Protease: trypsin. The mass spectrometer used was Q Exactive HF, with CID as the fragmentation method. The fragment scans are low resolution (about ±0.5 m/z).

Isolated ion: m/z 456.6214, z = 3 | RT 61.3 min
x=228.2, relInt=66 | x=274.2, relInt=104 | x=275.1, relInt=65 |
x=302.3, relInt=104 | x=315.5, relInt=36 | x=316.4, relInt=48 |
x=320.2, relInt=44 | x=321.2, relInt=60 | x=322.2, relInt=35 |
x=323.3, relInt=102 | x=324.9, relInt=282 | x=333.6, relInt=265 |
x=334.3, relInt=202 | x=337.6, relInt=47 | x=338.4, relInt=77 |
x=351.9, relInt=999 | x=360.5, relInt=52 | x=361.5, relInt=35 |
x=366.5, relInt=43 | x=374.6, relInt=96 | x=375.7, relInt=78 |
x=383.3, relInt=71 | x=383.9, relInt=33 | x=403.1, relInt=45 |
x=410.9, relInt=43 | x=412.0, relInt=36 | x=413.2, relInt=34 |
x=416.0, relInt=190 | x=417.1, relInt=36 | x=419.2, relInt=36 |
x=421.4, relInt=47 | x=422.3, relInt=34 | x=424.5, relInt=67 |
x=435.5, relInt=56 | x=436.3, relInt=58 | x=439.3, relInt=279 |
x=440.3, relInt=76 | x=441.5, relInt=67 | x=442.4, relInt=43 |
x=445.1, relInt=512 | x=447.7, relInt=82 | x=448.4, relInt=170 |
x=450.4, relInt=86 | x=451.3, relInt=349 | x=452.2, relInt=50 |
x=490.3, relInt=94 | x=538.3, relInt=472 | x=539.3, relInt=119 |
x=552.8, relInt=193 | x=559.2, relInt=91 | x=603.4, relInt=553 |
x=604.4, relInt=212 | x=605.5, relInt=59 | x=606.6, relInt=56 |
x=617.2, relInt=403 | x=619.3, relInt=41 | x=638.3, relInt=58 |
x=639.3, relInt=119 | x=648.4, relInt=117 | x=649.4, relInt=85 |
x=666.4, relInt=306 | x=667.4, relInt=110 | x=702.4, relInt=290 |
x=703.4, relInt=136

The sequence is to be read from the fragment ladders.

The precursor at m/z 456.6214, charge 3+, has a neutral mass of 1366.842 Da.

Beginning at water plus a proton (19.018), read the y ions from the C-terminus:
y1 451.3: +432.3 = K(+304.21)
y2 538.3: +87.0 = S
y3 666.4: +128.1 = Q
The whole peptide (MH+) lies 701.4 above the last y ion, matching a gap (residues unknown)

Starting from a proton (1.007), the b series reads from the N-terminus:
b2 490.3: +489.3 = a gap, perhaps A + N, or G + Q, after taking off the terminal +304.21
b3 603.4: +113.1 = L/I
b4 702.4: +99.0 = V
Difference between MH+ less water and the last b ion: 647.4 = a gap (residues unknown)

Sequence with mass gaps: (489.3 Da)LVQSK(tmtpro). L stands for leucine or isoleucine, which have the same mass.

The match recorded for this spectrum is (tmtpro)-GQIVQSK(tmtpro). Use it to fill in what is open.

489.3: (tmtpro)-GQ, 489.287 by calculation
Peptide mass: 1366.843 Da (calculated).

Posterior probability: 99%
Annotation: 351.9: b4^2+, 603.4: b3, 538.3: y2, 451.3: y1, 666.4: y3, 702.4: b4, 604.4: b3 isotope, 416.0: b5^2+, 703.4: b4 isotope, 539.3: y2 isotope, 648.4: y3-H2O, 667.4: y3 isotope, 490.3: b2, 450.4: b6-H2O^2+, 383.3: y4^2+, 452.2: y1 isotope